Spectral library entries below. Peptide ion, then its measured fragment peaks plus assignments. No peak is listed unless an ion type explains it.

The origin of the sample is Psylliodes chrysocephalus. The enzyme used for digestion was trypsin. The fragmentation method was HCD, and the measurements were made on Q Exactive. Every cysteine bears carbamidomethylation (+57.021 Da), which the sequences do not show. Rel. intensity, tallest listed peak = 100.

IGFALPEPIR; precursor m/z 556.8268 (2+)
86.097=38 "L/I immonium", 120.081=39 "F immonium", 143.118=2 "a(2)", 157.134=2 "internal-AL-CO", 171.113=7 "b(2)", 175.119=7 "y(1)", 177.102=2 "internal-GF-CO", 183.149=3 "internal-LP-CO",
185.129=2 "internal-AL", 191.118=3 "internal-FA-CO", 205.097=4 "internal-GF", 211.144=2 "internal-LP", 219.113=10 "internal-FA", 227.102=1 "internal-PE", 276.134=26 "internal-GFA", 306.179=6 "y(5)++",
318.181=16 "b(3)", 332.197=3 "internal-FAL", 361.223=13 "a(4)", 362.721=4 "y(6)++", 368.229=5 "y(3)-NH3", 385.256=13 "y(3)", 389.218=23 "b(4)", 474.308=7 "a(5)",
502.305=2 "b(5)", 514.301=2 "y(4)", 594.325=3 "y(5)-NH3", 611.351=100 "y(5)", 724.435=18 "y(6)", 795.472=18 "y(7)", 942.539=4 "y(8)", 999.562=13 "y(9)"
Match probability: 99%